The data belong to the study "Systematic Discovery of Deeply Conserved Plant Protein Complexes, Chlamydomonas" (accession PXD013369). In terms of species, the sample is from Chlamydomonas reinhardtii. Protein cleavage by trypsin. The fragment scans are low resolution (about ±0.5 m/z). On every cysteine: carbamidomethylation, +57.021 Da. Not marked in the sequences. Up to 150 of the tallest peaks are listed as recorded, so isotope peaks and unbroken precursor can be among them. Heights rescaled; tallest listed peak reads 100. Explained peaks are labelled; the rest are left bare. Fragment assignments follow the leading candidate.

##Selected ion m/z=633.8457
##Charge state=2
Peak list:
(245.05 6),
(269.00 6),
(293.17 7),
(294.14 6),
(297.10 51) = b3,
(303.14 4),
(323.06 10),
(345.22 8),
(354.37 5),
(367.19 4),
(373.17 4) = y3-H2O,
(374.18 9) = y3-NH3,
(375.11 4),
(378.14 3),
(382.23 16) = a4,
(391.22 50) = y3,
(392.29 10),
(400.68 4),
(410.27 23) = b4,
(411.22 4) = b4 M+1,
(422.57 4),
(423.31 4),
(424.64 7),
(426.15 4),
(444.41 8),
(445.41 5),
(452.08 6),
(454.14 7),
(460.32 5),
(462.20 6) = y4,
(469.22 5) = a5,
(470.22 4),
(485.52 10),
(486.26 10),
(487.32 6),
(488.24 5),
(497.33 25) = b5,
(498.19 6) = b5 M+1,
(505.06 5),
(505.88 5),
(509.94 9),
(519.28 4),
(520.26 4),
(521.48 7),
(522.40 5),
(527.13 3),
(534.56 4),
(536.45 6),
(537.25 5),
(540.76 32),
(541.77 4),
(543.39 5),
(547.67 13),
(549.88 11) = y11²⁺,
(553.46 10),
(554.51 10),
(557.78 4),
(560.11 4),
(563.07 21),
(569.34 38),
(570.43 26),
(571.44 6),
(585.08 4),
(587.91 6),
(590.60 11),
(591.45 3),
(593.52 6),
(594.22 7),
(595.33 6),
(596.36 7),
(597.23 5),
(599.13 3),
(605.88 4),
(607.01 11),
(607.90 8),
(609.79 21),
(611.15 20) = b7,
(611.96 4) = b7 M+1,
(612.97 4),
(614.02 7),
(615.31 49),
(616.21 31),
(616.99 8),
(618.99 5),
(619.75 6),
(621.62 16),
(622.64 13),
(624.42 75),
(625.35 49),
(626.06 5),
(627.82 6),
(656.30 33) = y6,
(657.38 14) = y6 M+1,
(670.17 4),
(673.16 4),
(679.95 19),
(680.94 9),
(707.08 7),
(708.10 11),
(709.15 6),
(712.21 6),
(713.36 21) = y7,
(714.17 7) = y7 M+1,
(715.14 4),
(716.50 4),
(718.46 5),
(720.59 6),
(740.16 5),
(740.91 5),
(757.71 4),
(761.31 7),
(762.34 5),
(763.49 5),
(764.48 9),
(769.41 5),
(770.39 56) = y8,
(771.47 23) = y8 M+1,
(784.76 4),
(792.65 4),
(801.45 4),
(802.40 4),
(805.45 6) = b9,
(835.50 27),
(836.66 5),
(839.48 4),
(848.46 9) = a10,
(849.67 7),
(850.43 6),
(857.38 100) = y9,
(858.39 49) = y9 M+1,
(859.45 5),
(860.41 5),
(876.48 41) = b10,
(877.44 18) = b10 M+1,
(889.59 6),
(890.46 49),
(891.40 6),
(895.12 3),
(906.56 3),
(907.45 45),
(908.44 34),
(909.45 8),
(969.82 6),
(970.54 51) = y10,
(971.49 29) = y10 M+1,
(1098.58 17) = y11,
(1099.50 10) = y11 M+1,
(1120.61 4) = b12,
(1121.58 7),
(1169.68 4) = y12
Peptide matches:
* PAQISGGPPAPFK | 0.99
Molecular formula: C59H91N15O16; Monoisotopic mass: 1265.6768 Da; Intensity explained: 39%; Protein's organism: Chlamydomonas reinhardtii; Observed mass: 1265.677 Da; Order not shown by the fragments: P11-F12